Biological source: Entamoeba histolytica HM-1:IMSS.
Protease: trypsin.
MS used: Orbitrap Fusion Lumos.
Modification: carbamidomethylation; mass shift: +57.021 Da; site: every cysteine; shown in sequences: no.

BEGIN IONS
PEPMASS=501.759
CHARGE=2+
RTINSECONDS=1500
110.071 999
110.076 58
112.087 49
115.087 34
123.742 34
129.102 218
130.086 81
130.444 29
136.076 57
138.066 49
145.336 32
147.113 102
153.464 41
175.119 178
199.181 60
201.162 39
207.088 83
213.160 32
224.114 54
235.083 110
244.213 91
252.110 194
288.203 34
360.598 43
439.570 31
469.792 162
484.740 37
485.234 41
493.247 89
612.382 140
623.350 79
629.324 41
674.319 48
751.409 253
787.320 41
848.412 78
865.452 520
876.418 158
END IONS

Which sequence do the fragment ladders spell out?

The uncharged mass of the precursor at m/z 501.759 (2+) is 1001.503 Da.

y ladder, starting at 19.018 for water plus a proton, read from the C-terminus:
y1 175.119: +156.101 = R
y2 288.203: +113.084 = L/I
y 623.350: +335.147 = a gap that this step does not resolve
y 751.409: +128.059 = Q
y 865.452: +114.043 = N
Whole peptide (MH+) minus the last y ion: 137.06 = H

These steps get as far as HNQ[gap 335.147]LR, leaving the gaps open. L stands for leucine or isoleucine, which have the same mass.

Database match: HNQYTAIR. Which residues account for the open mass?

- YTA: calculated 335.148, observed 335.147
The whole peptide comes to 1001.504 Da, against 1001.503 measured.

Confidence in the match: 99%
Peak identities: H immonium = 110.07; R-NH3 immonium = 112.09; Y immonium = 136.08; y1 = 175.12; a2 = 224.11; b2-NH3 = 235.08; b2 = 252.11; y2 = 288.20; prec-NH3^2 = 493.25; y5 = 623.35; y6 = 751.41; y7 = 865.45